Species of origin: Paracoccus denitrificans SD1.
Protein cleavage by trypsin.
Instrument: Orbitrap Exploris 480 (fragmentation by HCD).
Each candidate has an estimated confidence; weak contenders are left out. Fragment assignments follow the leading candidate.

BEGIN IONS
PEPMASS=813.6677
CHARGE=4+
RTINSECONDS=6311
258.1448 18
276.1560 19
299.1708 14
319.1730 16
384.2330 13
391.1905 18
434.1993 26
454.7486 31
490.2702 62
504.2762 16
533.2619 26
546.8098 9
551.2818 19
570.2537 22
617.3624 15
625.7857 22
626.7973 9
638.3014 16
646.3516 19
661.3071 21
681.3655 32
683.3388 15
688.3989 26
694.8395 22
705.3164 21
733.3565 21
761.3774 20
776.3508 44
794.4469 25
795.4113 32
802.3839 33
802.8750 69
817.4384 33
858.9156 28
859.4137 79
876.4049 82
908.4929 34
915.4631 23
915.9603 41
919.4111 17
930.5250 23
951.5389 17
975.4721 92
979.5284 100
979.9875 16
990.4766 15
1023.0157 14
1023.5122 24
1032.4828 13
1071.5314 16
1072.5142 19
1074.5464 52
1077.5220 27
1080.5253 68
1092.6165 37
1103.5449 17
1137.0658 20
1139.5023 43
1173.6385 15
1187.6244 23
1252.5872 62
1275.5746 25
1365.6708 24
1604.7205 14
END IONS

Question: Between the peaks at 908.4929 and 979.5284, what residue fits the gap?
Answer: The interval measures 71.0355 and matches alanine (A), residue mass 71.0371.

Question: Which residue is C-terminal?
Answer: K, lysine.

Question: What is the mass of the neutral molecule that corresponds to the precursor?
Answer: Evaluating 4 × (m/z − 1.00728) gives 3250.642 Da.

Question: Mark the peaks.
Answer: 258.1448 [y2-H2O+], 276.1560 [y2+], 299.1708 [internal-ALN], 384.2330 [b3+], 454.7486 [b8++], 490.2702 [b9++], 546.8098 [b10++], 638.3014 [y12++], 681.3655 [b6+], 694.8395 [y13++], 733.3565 [y6+], 794.4469 [b7+], 802.8750 [y15++], 859.4137 [y16++], 908.4929 [b8+], 915.9603 [y17++], 919.4111 [y8+], 951.5389 [a9+], 979.5284 [b9+], 979.9875 [y18++], 1023.5122 [y19++], 1032.4828 [y9+], 1071.5314 [y20-H2O++], 1080.5253 [y20++], 1092.6165 [b10+], 1103.5449 [y10+], 1137.0658 [y21++], 1275.5746 [y12+], 1604.7205 [y15+]

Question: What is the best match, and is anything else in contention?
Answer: LNRPEALNALNSQLLSELGDALADADRN[+0.9840]EK, probability 98%